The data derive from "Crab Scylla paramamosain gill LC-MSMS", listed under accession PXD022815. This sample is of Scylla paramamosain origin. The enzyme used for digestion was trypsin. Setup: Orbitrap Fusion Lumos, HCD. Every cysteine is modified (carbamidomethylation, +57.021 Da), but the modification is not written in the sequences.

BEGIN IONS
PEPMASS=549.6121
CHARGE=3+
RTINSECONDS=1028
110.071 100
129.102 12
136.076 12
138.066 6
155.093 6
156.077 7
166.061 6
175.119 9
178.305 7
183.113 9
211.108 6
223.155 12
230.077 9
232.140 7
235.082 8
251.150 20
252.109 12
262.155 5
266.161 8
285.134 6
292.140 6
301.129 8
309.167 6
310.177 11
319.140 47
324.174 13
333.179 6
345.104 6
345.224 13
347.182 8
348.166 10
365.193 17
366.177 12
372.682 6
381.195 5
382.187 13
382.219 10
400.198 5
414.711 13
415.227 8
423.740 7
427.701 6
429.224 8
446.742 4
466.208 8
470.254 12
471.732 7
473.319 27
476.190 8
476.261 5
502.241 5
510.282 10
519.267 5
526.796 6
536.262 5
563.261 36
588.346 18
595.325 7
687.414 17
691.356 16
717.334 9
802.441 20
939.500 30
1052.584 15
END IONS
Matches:
- NDDIHLHDVDKIGR - very strong
Mods: none
Elemental formula: C69H111N23O24
Precursor mass error: -1.7 ppm
Order not shown by the fragments: N1-D2
Annotated peaks: 110.071 (imm(H)); 175.119 (y1); 230.077 (b2); 232.140 (y2); 345.104 (b3); 345.224 (y3); 366.177 (internal DIH); 470.254 (y8++); 473.319 (y4); 526.796 (y9++); 588.346 (y5); 595.325 (y10++); 687.414 (y6); 802.441 (y7); 939.500 (y8); 1052.584 (y9)